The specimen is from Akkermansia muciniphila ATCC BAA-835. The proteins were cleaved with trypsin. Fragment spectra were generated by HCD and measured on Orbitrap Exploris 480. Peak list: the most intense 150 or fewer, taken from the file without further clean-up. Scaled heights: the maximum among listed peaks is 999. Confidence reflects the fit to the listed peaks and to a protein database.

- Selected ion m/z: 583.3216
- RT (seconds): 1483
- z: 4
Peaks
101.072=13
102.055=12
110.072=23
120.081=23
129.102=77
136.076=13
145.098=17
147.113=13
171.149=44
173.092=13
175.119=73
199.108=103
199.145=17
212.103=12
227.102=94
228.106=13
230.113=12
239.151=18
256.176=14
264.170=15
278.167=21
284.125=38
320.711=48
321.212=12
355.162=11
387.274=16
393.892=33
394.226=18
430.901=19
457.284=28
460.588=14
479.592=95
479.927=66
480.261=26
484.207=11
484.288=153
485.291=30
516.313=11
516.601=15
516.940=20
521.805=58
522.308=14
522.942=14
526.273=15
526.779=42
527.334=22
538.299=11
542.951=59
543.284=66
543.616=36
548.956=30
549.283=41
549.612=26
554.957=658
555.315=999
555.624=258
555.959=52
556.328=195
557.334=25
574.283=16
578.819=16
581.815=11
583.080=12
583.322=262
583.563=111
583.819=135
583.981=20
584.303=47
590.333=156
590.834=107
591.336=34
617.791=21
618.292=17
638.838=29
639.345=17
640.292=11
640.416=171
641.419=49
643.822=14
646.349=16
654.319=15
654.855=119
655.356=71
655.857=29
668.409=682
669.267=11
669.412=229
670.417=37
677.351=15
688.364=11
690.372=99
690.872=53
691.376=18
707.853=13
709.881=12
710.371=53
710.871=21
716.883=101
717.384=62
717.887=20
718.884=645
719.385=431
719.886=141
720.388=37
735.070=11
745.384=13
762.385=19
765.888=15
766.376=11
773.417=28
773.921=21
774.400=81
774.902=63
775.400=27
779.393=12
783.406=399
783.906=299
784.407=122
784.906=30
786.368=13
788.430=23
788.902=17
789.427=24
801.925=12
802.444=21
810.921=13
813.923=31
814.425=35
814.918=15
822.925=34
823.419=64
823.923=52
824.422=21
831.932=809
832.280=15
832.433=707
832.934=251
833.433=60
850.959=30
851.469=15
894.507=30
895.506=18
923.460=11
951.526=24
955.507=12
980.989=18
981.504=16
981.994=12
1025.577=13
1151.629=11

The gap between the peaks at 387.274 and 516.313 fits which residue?
That is a gap of 129.039, so it matches glutamate (E) (residue mass 129.043).

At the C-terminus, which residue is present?
That is arginine (R).

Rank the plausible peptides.
VRIDAIPEGAEHEQIREIVR [99%]

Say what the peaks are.
101.072 imm(Q), 102.055 imm(E), 110.072 imm(H), 120.081 b2-NH3++, 175.119 y1+, 199.108 int. PE-CO, 227.102 int. PE, 228.106 int. PE isotope, 239.151 b2-NH3+, 256.176 b2+, 278.167 b5++, 284.125 int. PEG, 355.162 int. PEGA, 387.274 y3+, 393.892 y9+++, 394.226 y9+++ isotope, 457.284 y7++, 460.588 y11+++, 479.592 y12+++, 479.927 y12+++ isotope, 480.261 y12+++ 2nd isotope, 484.207 int. PEGAE, 484.288 b4+, 485.291 b4+ isotope, 516.313 y4+, 521.805 y8++, 522.308 y8++ isotope, 538.299 b5-NH3+, 554.957 y14+++, 578.819 prec-H2O++++, 583.322 prec++++, 590.333 y9++, 590.834 y9++ isotope, 591.336 y9++ 2nd isotope, 640.416 a6+, 641.419 a6+ isotope, 654.855 y10++, 655.356 y10++ isotope, 655.857 y10++ 2nd isotope, 668.409 b6+, 669.412 b6+ isotope, 670.417 b6+ 2nd isotope, 690.372 y11++, 690.872 y11++ isotope, 691.376 y11++ 2nd isotope, 709.881 y12-H2O++, 710.371 y12-NH3++, 710.871 y12-NH3++ isotope, 718.884 y12++, 719.385 y12++ isotope, 719.886 y12++ 2nd isotope, 720.388 y12++ 3rd isotope, 774.400 y13-H2O++, 774.902 y13-H2O++ isotope, 775.400 y13-H2O++ 2nd isotope, 783.406 y13++, 783.906 y13++ isotope, 784.407 y13++ 2nd isotope, 784.906 y13++ 3rd isotope, 822.925 y14-H2O++, 823.419 y14-NH3++, 823.923 y14-NH3++ isotope, 824.422 y14-NH3++ 2nd isotope, 831.932 y14++, 832.433 y14++ isotope, 832.934 y14++ 2nd isotope, 833.433 y14++ 3rd isotope, 894.507 b8+, 895.506 b8+ isotope, 951.526 b9+, 981.504 y17++, 1025.577 y8-NH3+

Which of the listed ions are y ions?
y1, y3, y4, y7, y8, y9, y10, y11, y12, y13, y14 and y17.

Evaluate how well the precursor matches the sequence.
Against the calculated m/z of 583.3198, the error is +3.0 ppm.